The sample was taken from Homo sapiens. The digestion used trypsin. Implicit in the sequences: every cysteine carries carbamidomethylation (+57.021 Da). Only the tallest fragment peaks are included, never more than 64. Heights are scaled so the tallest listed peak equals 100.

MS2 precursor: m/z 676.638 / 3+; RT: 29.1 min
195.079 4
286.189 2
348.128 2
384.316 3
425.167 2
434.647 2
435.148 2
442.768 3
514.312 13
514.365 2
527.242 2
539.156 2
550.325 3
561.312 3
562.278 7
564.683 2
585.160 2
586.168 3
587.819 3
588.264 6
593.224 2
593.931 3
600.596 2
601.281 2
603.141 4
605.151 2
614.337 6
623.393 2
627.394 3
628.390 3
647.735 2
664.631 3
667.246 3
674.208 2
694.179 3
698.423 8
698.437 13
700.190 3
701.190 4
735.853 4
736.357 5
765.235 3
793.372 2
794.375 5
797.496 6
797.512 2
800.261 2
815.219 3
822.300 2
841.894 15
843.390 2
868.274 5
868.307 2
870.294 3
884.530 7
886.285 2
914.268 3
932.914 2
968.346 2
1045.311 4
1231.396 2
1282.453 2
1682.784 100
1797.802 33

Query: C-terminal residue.
R (arginine).

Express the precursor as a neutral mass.
2026.892 Da, found by subtracting 1.00728 from the m/z and multiplying the difference by 3.

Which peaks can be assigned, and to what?
514.31 (y4+) | 627.39 (y5+ +L) | 698.44 (y6+ +A) | 797.50 (y7+ +V) | 884.53 (y8+ +S) | 442.77 (y8++) | 614.34 (y11++ +EDV) | 735.85 (y12++ +Y[Phospho]) | 793.37 (y13++ +D) | 1682.78 (y14+ +P) | 841.89 (y14++) | 1797.80 (y15+ +D) | 1045.31 (b8+) | 1231.40 (b10+ +VS) | 286.19 (y2-NH3+) | 425.17 (b4-H2O+) | 585.16 (int PDY[Phospho]E) | 700.19 (int PDY[Phospho]ED) | 736.36 (y12++ M+1)

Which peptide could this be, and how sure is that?
ETDPDY[Phospho]EDVSVALPNKR - 0.99

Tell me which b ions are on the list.
b8 and b10.